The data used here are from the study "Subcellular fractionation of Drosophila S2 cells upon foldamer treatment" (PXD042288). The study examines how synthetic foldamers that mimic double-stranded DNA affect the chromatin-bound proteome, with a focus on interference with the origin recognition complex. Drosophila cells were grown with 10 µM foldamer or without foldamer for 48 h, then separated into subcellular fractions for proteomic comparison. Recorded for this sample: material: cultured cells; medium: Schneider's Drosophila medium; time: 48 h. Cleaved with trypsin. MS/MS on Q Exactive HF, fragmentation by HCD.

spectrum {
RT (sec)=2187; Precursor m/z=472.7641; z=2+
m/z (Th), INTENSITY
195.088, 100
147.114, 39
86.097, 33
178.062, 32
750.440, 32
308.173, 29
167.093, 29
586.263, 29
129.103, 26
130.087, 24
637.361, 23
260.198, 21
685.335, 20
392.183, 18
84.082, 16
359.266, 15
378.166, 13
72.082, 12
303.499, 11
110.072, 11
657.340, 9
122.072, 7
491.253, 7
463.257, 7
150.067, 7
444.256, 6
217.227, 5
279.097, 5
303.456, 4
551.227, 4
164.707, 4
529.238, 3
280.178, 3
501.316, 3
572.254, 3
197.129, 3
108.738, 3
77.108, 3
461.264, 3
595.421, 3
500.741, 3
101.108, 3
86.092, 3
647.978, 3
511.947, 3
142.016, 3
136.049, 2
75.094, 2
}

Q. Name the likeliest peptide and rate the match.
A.
1. GHIYDVLK (prob. 99%)

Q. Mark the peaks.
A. 72.082 = imm(V), 84.082 = imm(K-NH3), 86.097 = imm(L/I), 101.108 = imm(K), 110.072 = imm(H), 129.103 = y(1)-H2O, 130.087 = y(1)-NH3, 147.114 = y(1), 167.093 = a(2), 195.088 = b(2), 260.198 = y(2), 279.097 = int(YD), 280.178 = a(3), 308.173 = b(3), 359.266 = y(3), 378.166 = int(YDV), 392.183 = int(IYD), 444.256 = y(7) 2+, 491.253 = int(IYDV), 586.263 = b(5), 637.361 = y(5), 657.340 = a(6), 685.335 = b(6), 750.440 = y(6)

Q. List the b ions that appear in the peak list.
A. b2, b3, b5 and b6.

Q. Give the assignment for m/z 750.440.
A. What appears at m/z 750.440 is y(6), namely the last 6 residues (IYDVLK), charge 1+.